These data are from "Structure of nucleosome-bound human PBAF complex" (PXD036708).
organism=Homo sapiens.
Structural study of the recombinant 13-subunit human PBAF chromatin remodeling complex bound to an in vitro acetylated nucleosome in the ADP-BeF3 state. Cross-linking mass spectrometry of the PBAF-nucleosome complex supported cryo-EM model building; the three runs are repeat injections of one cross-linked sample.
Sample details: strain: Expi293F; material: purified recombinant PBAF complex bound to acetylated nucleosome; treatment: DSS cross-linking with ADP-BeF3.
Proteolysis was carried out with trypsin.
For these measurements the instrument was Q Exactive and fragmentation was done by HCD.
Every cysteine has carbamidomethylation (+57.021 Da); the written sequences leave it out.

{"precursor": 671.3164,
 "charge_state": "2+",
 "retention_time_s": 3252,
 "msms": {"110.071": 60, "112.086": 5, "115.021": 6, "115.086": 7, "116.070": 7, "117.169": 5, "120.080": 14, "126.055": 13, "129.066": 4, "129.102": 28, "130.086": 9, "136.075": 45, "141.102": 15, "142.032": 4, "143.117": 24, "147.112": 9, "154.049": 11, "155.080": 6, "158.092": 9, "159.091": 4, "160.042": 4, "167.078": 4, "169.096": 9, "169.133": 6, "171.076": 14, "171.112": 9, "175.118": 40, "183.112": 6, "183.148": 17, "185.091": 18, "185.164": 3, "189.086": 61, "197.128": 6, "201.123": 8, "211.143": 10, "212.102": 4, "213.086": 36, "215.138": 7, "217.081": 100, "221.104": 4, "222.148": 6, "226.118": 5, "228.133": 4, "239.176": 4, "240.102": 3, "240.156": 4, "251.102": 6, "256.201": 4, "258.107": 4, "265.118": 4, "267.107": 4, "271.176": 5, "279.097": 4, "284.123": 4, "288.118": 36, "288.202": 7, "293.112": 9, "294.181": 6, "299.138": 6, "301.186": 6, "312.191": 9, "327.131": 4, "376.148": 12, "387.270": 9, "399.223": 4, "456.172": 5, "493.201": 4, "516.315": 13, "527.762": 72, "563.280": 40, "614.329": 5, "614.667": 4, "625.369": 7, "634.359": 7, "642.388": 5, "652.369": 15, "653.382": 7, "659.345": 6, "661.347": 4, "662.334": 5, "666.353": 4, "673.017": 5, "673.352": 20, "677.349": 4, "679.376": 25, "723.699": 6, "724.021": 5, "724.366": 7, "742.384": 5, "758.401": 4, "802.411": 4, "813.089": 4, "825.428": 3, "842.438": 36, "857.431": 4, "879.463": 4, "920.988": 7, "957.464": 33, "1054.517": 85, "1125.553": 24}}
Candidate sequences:
- SEAPDYYEVIR - 99%
Modified residues: none
Chemical formula: C60H88N14O21
Theoretical neutral mass: 1340.6248 Da
Mass error: -4.9 ppm
Backbone bonds with an ion: 9 of 10
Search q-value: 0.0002
Protein: Histone acetyltransferase KAT2A (KAT2A, Q92830)
Location: 760-770
Species: Homo sapiens
Order taken from the database: S1-E2
Assigned peaks: b2 (217.081) | y8 (1054.517) | y8²⁺ (527.762) | a2 (189.086) | imm(Y) (136.075) | y9²⁺ (563.280) | y1 (175.118) | int. PD (213.086) | b3 (288.118) | y6 (842.438) | y7 (957.464) | y5 (679.376) | y9 (1125.553) | int. PD-CO (185.091) | int. AP-CO (141.102) | y4 (516.315) | int. PDY (376.148) | int. YE (293.112) | int. AP (169.096) | y3 (387.270) | y1-NH3 (158.092) | y2 (288.202) | int. YY-CO (299.138) | int. DY-CO (251.102) | y2-NH3 (271.176) | imm(R-NH3) (112.086) | int. YYE (456.172) | int. APD (284.123) | int. YY (327.131) | int. DY (279.097) | int. YE-CO (265.118)